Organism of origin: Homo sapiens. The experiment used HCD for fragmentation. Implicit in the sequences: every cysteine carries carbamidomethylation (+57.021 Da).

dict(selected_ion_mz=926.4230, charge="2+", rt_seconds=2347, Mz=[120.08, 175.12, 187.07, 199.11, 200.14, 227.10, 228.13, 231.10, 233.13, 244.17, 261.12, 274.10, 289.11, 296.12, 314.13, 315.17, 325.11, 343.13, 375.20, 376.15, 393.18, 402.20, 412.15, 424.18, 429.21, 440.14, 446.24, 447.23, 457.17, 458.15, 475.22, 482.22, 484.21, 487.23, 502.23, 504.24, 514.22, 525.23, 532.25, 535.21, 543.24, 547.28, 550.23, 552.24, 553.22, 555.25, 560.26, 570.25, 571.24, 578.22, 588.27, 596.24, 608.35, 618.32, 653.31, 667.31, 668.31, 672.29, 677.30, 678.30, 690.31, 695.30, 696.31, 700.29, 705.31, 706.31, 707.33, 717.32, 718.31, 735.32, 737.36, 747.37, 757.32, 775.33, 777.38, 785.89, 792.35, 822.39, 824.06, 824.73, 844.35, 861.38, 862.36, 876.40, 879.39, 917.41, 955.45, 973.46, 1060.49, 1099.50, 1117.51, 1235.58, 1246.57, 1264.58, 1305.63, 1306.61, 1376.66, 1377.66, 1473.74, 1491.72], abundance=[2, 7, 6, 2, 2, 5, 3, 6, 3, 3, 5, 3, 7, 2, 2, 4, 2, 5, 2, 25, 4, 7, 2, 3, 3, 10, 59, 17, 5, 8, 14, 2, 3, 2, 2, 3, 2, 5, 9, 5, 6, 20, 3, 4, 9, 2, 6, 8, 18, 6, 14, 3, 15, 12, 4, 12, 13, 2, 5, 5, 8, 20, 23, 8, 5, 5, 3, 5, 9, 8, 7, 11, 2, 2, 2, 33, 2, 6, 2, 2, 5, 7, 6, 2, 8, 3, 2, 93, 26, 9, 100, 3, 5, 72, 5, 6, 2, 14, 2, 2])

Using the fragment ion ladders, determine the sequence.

The precursor is at m/z 926.4230, its charge is 2+, and its neutral mass is 1850.831 Da.

y ions read from the C-terminal end; the starting point is water plus a proton (19.018):
y1 175.12: +156.10 = R
y? 446.24: +271.12 = perhaps D + R (order unknown)
y? 547.28: +101.04 = T
y? 618.32: +71.04 = A
y? 747.37: +129.05 = E
y? 876.40: +129.03 = E
y? 973.46: +97.06 = P
y? 1060.49: +87.03 = S
y? 1117.51: +57.02 = G
y? 1264.58: +147.07 = F
y? 1377.66: +113.08 = L/I
y? 1491.72: +114.06 = N
Between the last y ion and the whole peptide (MH+): 360.12 = an unassigned stretch

Start at 1.007 (a proton) and follow the b series from the N-terminus:
b? 187.07: +186.06 = perhaps W, or A + D, or E + G (order unknown)
b? 274.10: +87.03 = S
b? 588.27: +314.17 = perhaps K + W (order unknown)
b? 792.35: +204.08 = perhaps F + G (order unknown)
b? 879.39: +87.04 = S

The complement of y 1491.72 lies 87.03 from b 274.10: S

Together the steps give [gap 186.06]SSNLFGSPEEAT[gap 271.12]R, with each open stretch written as its mass. Leu and Ile weigh the same, so both are written L.

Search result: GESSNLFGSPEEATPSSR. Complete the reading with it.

GE accounts for the 186.06 gap (calc. 186.064).
PSS accounts for the 271.12 gap (calc. 271.117).
The whole peptide comes to 1850.828 Da, against 1850.831 measured.

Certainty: firm, 99%
Interpreted peaks: y_11 (1117.51), y_9 (973.46), y_12 (1264.58), y_4 (446.24), y_10 (1060.49), y_5 (547.28), b_6-NH3 (571.24), b_6 (588.27), y_13 (1377.66), y_6 (618.32), y_7 (747.37), y_11-H2O (1099.50), b_7-NH3 (718.31), b_9 (879.39), b_5-NH3 (458.15), b_6-H2O (570.25), y_1 (175.12), internal SSNL (402.20), b_9-H2O (861.38), internal SSN (289.11), b_9-NH3 (862.36), b_2 (187.07), internal PE (227.10), b_4-H2O (343.13), y_12-H2O (1246.57), b_5-H2O (457.17), b_7-H2O (717.32), internal SNL (315.17), internal NL (228.13), b_3 (274.10), y_4-NH3 (429.21), parent-H2O++ (917.41), y_9-H2O (955.45), y_8 (876.40), Imm-F (120.08), internal NL-CO (200.14), b_8-NH3 (775.33), y_14 (1491.72), internal TP (199.11), b_8 (792.35), internal SPE-H2O (296.12), internal NLF (375.20), internal SPE (314.13)